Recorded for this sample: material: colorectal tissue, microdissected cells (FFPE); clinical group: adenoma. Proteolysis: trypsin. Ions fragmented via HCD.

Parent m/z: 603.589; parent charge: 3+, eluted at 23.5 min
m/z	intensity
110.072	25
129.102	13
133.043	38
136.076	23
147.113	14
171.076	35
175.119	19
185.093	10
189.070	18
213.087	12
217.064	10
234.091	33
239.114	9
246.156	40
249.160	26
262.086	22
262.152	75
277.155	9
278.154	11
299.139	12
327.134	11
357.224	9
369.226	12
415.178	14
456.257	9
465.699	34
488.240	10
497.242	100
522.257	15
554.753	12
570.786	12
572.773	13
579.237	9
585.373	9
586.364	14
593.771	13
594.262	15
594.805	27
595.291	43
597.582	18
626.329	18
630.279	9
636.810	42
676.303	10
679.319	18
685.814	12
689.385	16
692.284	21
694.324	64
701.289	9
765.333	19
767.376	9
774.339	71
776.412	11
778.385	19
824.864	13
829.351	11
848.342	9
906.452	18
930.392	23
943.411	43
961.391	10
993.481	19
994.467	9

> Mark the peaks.
147.113: y1 +K; 679.319: y5; 778.385: y6 +V; 906.452: y7 +Q; 522.257: y8^2+ +H; 636.810: y11^2+ +GAT; 694.324: y12^2+ +N[+0.9840]; 774.339: y13^2+ +C[+57.0215]; 824.864: y14^2+ +T; 262.086: b2 +C[+57.0215]T; 129.102: y1-H2O; 685.814: y12-NH3^2+; 765.333: y13-H2O^2+; 133.043: a1; 234.091: a2; 597.582: parent-H2O^3+; 110.072: Imm-H

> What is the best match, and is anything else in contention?
1) C[+57.0215]TC[+57.0215]N[+0.9840]GATHQVTC[+57.0215]RDK, probability 0.99
Probably mixed in: PDPESSHSPPR, 2+, precursor 603.28. Ions: 175.119: y1; 213.087: b2; 369.226: y3; 456.257: y4; 767.376: y7; 993.481: y9